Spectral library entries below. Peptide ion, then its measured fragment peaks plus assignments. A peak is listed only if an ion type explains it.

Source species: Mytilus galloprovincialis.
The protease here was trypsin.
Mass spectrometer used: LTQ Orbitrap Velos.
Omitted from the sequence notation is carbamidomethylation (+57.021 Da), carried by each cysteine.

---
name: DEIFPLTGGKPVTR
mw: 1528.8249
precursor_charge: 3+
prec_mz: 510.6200
mz: [120.081, 169.134, 175.120, 183.150, 186.124, 197.129, 211.145, 215.140, 217.083, 217.134, 233.166, 236.648, 245.078, 245.129, 259.141, 261.161, 276.168, 294.182, 298.177, 312.192, 340.201, 344.194, 357.717, 358.162, 358.213, 399.239, 408.242, 455.263, 455.779, 459.261, 464.784, 472.289, 504.305, 513.310, 554.330, 577.839, 586.845, 600.384, 643.388, 657.404, 714.428, 815.476, 928.560, 1025.612]
RelativeIntensity: [5, 6, 11, 35, 8, 7, 15, 5, 76, 11, 15, 3, 77, 10, 4, 5, 3, 2, 2, 6, 2, 2, 3, 10, 5, 3, 23, 5, 2, 2, 12, 29, 14, 100, 4, 5, 43, 2, 5, 7, 29, 52, 18, 13]
annotation: ["immonium F", "int PV-CO", "y1", "int PL-CO", "int GK", "int PV", "int PL", "int LT", "a2", "int FP-CO", "int IF-CO", "y4++", "b2", "int FP", "y2-NH3", "int IF", "y2", "int PLT-H2O", "int PVT", "int PLT", "int GGKP", "int TGGK", "y7++", "b3", "y3-NH3", "y8-H2O++", "y8++", "y4-NH3", "y9-H2O++", "int FPLT", "y9++", "y4", "y10-H2O++", "y10++", "int PLTGGK", "y11-H2O++", "y11++", "y5", "y12++", "y6", "y7", "y8", "y9", "y10"]
Probability correct: 0.99